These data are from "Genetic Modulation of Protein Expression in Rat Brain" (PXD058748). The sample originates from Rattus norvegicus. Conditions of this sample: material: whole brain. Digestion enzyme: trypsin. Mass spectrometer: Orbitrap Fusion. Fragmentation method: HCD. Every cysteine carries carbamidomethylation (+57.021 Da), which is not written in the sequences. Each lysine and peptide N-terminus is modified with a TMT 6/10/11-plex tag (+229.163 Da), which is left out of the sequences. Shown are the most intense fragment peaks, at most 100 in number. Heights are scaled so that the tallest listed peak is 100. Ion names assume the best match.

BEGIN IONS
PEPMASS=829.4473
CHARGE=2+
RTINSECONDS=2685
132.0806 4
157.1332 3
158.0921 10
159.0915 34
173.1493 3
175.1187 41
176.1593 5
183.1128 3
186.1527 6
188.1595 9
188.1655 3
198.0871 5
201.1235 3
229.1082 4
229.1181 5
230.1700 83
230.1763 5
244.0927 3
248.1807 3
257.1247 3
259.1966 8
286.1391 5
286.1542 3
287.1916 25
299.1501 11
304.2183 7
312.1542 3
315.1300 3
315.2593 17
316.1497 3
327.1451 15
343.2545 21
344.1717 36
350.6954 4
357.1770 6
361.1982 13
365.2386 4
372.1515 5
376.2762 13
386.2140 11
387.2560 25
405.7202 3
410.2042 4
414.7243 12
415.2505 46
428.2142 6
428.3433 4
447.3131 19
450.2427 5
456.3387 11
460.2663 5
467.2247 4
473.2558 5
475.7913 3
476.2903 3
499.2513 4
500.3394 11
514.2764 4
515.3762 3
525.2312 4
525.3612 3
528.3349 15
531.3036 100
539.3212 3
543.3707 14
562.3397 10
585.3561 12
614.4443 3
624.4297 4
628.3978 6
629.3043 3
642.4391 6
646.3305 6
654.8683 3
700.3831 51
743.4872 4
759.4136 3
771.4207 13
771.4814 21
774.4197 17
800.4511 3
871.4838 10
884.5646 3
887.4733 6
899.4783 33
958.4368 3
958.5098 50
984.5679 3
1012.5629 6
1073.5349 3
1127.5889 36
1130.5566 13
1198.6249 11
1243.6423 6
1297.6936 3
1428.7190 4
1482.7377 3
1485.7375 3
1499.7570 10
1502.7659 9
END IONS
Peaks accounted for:
175.1187: y1
361.1982: y2
460.2663: y3
531.3036: y4
646.3305: y5
759.4136: y6
887.4733: y8
958.5098: y9
1073.5349: y10
1130.5566: y11
1243.6423: y12
287.1916: b1
415.2505: b2
528.3349: b3
585.3561: b4
700.3831: b5
771.4207: b6
899.4783: b8
1012.5629: b9
1127.5889: b10
1198.6249: b11
1297.6936: b12
158.0921: y1-NH3
344.1717: y2-NH3
514.2764: y4-NH3
629.3043: y5-NH3
259.1966: a1
387.2560: a2
500.3394: a3
871.4838: a8
984.5679: a9
201.1235: internal LD-CO
229.1181: internal LD
244.0927: internal GDA
286.1391: internal LGD
286.1542: internal VW
315.1300: internal DAGA
357.1770: internal LGDA
159.0915: immonium W
230.1700: whole tag
Possible peptides:
#1 GQLGDAGALDAVWR | 0.99
Calculated mass: 1656.8787 Da
Error: +0.8 ppm
Matched intensity: 66%
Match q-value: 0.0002
Residues the ladder does not order: G7-A8